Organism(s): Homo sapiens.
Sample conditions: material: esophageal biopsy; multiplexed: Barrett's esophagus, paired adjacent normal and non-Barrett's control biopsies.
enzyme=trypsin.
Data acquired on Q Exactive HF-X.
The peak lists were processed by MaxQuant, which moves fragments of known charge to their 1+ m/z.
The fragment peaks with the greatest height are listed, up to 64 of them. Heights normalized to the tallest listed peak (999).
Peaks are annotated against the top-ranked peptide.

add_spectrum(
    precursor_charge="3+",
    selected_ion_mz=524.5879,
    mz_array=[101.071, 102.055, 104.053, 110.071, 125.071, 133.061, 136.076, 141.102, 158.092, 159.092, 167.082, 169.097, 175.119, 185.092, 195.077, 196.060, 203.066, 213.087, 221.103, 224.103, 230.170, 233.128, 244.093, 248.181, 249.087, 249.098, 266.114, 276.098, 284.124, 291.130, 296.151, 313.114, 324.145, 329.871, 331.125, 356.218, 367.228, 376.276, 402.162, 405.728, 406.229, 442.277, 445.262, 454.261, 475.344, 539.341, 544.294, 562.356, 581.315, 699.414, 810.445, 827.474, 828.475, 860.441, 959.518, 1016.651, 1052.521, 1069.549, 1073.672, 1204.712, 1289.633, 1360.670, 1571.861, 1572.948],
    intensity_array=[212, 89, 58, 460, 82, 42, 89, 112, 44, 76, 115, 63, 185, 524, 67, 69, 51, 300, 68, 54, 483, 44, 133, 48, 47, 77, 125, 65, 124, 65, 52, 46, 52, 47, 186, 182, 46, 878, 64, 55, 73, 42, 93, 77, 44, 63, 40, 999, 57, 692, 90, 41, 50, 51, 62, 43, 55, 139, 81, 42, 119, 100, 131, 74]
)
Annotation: y1 (376.28) | y2 (562.36) | y3 (699.41) | y4 (827.47) | b2 (213.09) | b3 (284.12) | y4-NH3 (810.45) | y4-NH3++ (405.73) | y6-NH3 (1069.55) | b2-H2O (195.08) | b3-H2O (266.11) | a2 (185.09) | internal-PA-CO (141.10) | internal-PA (169.10) | internal-SD (203.07) | internal-DQ (244.09) | internal-HW-CO (296.15) | internal-SDQ-H2O (313.11) | internal-HW (324.15) | internal-SDQ (331.13) | internal-ASDQ (402.16) | Q immonium (101.07) | M immonium (104.05) | H immonium (110.07) | W immonium (159.09) | whole tag (230.17)
Likeliest peptide: DPASDQMQHWK(tmt)
P(correct): 99%
Theoretical neutral mass: 1570.7401 Da | Bond coverage: 6 of 10 | Organism: Homo sapiens | Observed mass: 1570.742 Da